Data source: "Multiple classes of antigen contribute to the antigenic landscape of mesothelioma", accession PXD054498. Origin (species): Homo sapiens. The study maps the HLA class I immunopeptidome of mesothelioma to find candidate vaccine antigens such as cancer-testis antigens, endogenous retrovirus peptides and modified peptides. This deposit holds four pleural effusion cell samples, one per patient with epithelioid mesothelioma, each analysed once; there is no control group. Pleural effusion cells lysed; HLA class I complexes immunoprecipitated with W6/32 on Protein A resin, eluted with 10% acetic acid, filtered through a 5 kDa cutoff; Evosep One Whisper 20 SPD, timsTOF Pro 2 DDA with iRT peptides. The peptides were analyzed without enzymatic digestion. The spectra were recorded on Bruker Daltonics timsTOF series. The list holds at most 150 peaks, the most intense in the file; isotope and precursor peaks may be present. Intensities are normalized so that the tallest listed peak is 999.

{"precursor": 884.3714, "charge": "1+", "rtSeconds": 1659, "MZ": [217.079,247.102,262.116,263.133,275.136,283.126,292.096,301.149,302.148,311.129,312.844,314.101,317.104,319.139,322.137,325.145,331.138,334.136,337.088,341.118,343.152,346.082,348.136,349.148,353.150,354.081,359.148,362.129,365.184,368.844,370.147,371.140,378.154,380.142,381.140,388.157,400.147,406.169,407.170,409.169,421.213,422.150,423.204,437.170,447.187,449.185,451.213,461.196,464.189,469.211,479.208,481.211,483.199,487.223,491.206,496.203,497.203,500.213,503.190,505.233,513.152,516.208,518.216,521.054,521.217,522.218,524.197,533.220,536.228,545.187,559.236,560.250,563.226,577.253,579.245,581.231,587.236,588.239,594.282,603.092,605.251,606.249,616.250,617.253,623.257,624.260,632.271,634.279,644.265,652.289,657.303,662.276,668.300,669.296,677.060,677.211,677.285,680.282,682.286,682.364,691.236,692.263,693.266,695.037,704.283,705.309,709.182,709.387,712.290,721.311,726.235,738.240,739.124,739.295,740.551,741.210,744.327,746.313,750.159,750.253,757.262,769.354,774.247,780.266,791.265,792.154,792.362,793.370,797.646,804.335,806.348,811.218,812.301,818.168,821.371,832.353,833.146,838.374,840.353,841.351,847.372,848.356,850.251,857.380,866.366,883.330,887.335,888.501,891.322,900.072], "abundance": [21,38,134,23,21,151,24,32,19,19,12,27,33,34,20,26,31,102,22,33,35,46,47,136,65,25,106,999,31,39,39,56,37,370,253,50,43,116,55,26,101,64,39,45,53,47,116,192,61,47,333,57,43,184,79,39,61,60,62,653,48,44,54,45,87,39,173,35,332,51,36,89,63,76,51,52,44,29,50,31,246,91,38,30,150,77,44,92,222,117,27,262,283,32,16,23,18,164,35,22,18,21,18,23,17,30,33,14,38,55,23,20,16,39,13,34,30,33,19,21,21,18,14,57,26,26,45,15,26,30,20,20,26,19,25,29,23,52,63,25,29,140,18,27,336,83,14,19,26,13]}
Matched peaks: {"262.116": "y2 +GW", "349.148": "y3 +S", "406.169": "y4 +G", "505.233": "y5 +V", "668.300": "y6 +Y", "769.354": "y7 +T", "217.079": "b2 +DT", "380.142": "b3 +Y", "479.208": "b4 +V", "536.228": "b5 +G", "623.257": "b6 +S", "680.282": "b7 +G", "331.138": "y3-18", "388.157": "y4-18", "487.223": "y5-18", "461.196": "b4-18", "518.216": "b5-18", "605.251": "b6-18", "662.276": "b7-18", "451.213": "a4", "652.289": "a7", "866.366": "parent-18", "263.133": "int YV", "301.149": "int VGSG", "407.170": "y4 iso1", "606.249": "b6-18 iso1", "624.260": "b6 iso1", "669.296": "y6 iso1"}
What it could be: {"DTYVGSGW": 0.99}
Mods: none; Calculated mass: 883.3712 Da; Precursor error: -8.0 ppm; Share of listed intensity explained: 42%; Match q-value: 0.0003; Protein match: Peptidyl-prolyl cis-trans isomerase FKBP10 (FKBP10, Q96AY3); Protein positions: 202-209; Organism: Homo sapiens; Order not fixed by the main ion series: none